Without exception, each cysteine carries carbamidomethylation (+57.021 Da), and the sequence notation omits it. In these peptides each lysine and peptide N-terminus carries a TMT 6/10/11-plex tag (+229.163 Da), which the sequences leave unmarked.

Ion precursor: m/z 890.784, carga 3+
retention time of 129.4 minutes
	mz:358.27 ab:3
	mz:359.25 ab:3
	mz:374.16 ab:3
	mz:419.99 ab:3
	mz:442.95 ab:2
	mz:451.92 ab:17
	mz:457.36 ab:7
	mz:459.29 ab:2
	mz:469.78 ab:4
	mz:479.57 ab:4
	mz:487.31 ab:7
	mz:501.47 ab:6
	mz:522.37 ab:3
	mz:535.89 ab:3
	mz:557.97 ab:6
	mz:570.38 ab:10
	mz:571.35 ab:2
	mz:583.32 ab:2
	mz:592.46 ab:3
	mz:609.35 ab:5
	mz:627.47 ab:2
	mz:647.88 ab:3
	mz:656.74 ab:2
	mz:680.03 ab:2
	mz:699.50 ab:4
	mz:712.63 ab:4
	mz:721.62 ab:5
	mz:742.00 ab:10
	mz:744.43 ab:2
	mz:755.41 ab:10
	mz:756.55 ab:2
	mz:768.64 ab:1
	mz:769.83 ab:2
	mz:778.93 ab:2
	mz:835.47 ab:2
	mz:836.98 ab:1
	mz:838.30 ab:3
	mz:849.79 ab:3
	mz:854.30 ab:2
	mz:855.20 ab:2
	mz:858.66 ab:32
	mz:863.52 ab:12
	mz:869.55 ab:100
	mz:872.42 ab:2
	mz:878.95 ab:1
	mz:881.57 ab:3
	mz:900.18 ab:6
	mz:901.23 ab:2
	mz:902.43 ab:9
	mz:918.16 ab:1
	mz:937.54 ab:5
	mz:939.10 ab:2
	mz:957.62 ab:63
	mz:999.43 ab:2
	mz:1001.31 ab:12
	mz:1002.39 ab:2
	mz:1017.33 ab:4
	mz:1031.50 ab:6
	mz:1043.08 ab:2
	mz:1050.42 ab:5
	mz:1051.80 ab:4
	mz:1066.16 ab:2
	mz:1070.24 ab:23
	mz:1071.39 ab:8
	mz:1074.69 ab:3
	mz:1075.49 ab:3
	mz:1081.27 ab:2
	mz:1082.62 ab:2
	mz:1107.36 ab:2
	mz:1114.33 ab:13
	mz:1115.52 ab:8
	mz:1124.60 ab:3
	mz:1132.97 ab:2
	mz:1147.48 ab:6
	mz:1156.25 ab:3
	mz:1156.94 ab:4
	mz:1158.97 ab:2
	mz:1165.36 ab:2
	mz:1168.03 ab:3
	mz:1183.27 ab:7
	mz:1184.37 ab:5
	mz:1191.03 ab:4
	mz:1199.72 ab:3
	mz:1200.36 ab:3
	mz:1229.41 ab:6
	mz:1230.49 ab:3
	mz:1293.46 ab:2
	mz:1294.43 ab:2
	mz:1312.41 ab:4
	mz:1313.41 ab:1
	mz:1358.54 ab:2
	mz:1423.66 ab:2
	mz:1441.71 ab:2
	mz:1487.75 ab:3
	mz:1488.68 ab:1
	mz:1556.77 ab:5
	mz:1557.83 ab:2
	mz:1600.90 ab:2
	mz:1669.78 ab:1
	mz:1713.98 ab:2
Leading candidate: none found

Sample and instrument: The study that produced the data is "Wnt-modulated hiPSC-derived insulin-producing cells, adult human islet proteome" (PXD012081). Species: Homo sapiens. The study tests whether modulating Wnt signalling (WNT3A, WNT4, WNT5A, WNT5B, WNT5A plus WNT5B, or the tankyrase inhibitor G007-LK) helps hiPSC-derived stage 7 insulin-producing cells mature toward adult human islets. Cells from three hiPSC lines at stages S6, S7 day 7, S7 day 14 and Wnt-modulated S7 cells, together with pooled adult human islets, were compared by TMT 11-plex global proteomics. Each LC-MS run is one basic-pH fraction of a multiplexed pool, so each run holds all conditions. Recorded for this sample: run type: fraction series; material: hiPSC-derived pancreatic endocrine cells and adult pancreatic islets (mixed in TMT pool); extract: basic pH reversed-phase peptide fraction. The proteins underwent trypsin digestion. Precursors were fragmented using CID; instrument: Orbitrap Fusion. Expect fragment mass errors of up to 0.5 m/z.